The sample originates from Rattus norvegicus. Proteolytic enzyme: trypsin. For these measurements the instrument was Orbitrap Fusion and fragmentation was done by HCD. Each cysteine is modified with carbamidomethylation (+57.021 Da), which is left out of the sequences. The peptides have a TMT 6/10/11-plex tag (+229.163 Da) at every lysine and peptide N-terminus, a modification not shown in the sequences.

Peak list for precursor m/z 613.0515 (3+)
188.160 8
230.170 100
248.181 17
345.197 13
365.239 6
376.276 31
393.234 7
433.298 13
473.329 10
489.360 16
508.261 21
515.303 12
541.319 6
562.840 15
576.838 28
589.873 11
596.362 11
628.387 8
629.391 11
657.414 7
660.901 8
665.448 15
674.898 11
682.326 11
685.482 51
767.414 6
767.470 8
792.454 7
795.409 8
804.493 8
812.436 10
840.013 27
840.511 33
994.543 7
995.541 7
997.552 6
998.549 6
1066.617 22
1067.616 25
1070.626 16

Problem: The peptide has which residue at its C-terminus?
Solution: Lysine, K.

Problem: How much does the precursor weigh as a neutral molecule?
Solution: Multiplying (m/z − 1.00728) by 3 gives a neutral mass of 1836.133 Da.

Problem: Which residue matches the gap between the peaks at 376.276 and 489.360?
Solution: Spacing 113.084 -> leucine or isoleucine (L/I), residue mass 113.084.

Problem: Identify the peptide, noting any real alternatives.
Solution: YDSSLKPVLK
ID confidence: 0.99
Other contenders: none

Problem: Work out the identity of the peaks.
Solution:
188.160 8 ?
230.170 100 intact tag
248.181 17 ?
345.197 13 ?
365.239 6 a1
376.276 31 y1
393.234 7 b1
433.298 13 ?
473.329 10 ?
489.360 16 y2
508.261 21 b2
515.303 12 ?
541.319 6 ?
562.840 15 ?
576.838 28 b6 2+
589.873 11 ?
596.362 11 ?
628.387 8 ?
629.391 11 ?
657.414 7 ?
660.901 8 ?
665.448 15 y8 2+
674.898 11 b8 2+
682.326 11 b4
685.482 51 y4
767.414 6 a5
767.470 8 ?
792.454 7 ?
795.409 8 b5
804.493 8 ?
812.436 10 ?
840.013 27 ?
840.511 33 ?
994.543 7 ?
995.541 7 ?
997.552 6 ?
998.549 6 ?
1066.617 22 ?
1067.616 25 ?
1070.626 16 ?